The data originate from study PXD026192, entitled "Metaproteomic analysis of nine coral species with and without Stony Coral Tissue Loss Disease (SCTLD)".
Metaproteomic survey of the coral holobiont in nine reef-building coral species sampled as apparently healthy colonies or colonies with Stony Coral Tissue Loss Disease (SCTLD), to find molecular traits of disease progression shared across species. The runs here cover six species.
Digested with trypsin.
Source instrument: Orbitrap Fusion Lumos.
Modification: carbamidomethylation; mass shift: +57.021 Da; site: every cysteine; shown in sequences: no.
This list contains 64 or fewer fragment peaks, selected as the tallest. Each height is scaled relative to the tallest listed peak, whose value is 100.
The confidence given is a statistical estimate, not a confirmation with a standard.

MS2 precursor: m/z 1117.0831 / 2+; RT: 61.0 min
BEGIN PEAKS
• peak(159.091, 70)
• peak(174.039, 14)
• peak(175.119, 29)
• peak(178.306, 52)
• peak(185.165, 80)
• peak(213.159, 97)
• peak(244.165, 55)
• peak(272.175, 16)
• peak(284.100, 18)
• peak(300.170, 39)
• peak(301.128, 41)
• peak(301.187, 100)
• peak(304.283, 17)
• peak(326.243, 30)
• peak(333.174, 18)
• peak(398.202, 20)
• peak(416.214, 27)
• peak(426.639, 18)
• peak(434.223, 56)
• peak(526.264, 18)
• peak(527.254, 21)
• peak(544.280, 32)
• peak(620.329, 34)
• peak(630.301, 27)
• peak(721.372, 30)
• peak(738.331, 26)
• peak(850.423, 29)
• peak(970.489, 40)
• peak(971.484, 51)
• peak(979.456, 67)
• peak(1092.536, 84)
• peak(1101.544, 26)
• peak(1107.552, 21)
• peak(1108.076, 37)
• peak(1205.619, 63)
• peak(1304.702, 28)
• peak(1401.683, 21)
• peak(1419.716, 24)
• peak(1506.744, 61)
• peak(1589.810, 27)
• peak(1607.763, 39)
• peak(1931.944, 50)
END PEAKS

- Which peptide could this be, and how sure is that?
  VIIWNTSDVILDETSITGEK (confidence 99%)

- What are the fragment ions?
  333.174 = y3; 434.223 = y4; 979.456 = y9; 1092.536 = y10; 1205.619 = y11; 1304.702 = y12; 1419.716 = y13; 1506.744 = y14; 213.159 = b2; 326.243 = b3; 416.214 = y4-H2O; 185.165 = a2; 1108.076 = precursor-H2O++; 272.175 = int IW-CO; 300.170 = int IW; 301.128 = int WN; 159.091 = W immonium

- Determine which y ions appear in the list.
  y3, y4, y9, y10, y11, y12, y13 and y14.